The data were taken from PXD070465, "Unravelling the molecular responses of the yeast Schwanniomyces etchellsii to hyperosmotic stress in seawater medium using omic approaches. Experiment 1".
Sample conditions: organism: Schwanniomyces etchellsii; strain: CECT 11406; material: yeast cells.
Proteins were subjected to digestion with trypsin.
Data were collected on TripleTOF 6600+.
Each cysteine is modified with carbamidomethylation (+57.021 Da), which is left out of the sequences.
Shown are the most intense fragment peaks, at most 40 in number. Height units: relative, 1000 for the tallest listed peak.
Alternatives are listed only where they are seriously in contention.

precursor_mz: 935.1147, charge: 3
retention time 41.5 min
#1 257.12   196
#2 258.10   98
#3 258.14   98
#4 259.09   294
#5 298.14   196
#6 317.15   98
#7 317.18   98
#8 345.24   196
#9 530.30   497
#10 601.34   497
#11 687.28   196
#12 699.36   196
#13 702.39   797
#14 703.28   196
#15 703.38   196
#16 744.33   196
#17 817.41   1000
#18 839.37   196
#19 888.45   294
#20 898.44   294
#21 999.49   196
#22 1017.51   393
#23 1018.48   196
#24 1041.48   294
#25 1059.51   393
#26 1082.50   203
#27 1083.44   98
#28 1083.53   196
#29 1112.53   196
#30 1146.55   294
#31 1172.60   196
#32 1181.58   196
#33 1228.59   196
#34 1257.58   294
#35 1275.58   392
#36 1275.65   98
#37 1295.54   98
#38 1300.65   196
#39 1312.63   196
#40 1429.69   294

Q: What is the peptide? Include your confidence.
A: VFTPEAADDILQEVEEEADTANAAVR
Assignment confidence: almost certain, 99%

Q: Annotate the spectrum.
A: 817.41 y8, 702.39 y7, 530.30 y5, 601.34 y6, 1017.51 y10, 1059.51 b10, 1275.58 y12, 888.45 y9, 1041.48 b10-H2O, 1146.55 y11, 1257.58 y12-H2O, 1429.69 b13, 298.14 int(PEA), 999.49 y10-H2O, 1172.60 b11, 1228.59 y23++, 1300.65 b12

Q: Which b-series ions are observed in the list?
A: b10, b11, b12 and b13.

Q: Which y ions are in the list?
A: y5, y6, y7, y8, y9, y10, y11, y12 and y23.